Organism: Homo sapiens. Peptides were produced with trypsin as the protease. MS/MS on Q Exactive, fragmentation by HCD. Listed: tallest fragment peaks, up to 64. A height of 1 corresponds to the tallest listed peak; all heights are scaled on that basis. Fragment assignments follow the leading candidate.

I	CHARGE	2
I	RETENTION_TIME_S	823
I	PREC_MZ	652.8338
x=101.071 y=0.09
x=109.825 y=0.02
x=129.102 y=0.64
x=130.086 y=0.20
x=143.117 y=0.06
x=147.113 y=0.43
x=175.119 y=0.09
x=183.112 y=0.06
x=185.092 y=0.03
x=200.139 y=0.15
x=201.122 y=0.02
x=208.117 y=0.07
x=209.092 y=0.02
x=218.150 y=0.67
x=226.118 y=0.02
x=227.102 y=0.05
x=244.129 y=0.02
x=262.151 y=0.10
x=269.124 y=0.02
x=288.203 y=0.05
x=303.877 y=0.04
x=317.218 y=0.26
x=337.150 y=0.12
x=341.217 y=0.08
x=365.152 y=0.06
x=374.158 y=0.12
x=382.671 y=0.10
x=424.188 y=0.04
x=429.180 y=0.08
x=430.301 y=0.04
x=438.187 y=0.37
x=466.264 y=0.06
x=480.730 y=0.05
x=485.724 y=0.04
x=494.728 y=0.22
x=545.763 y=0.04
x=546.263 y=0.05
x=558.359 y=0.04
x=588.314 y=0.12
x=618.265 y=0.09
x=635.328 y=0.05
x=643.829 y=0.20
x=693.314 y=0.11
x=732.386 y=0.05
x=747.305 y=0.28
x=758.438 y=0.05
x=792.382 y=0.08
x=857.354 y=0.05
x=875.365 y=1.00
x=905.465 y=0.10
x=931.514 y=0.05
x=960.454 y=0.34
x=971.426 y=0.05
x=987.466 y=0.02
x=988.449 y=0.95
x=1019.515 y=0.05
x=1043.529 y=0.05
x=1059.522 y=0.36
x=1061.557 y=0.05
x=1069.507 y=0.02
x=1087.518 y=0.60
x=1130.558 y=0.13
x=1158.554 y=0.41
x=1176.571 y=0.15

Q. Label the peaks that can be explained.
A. 101.071 (Imm-Q), 129.102 (y1-H2O+), 130.086 (y1-NH3+), 147.113 (y1+), 200.139 (y2-H2O+), 201.122 (y2-NH3+), 218.150 (y2+), 269.124 (b2-NH3+), 317.218 (y3+), 341.217 (QIV internal), 365.152 (b6-H2O++), 374.158 (b6++), 429.180 (b7-H2O++), 430.301 (y4+), 438.187 (b7++), 485.724 (b8-H2O++), 494.728 (b8++), 558.359 (y5+), 588.314 (y10++), 618.265 (b5+), 643.829 (prec-H2O++), 747.305 (b6+), 758.438 (y7+), 857.354 (b7-H2O+), 875.365 (b7+), 960.454 (a8+), 971.426 (b8-NH3+), 988.449 (b8+), 1019.515 (y9+), 1059.522 (a9+), 1069.507 (b9-H2O+), 1087.518 (b9+), 1130.558 (a10+), 1158.554 (b10+)

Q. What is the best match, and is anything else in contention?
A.
1. ERTC[+57.0215]AEQIVAK: very high

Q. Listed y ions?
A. y1, y2, y3, y4, y5, y7, y9 and y10.

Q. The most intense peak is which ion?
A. m/z 875.365 is assigned as b7+, that is, the first 7 residues (ERTCAEQ), charge 1+.

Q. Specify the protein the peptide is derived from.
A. Rho guanine nucleotide exchange factor 12 (ARHGEF12, Q9NZN5), residues 515 to 525.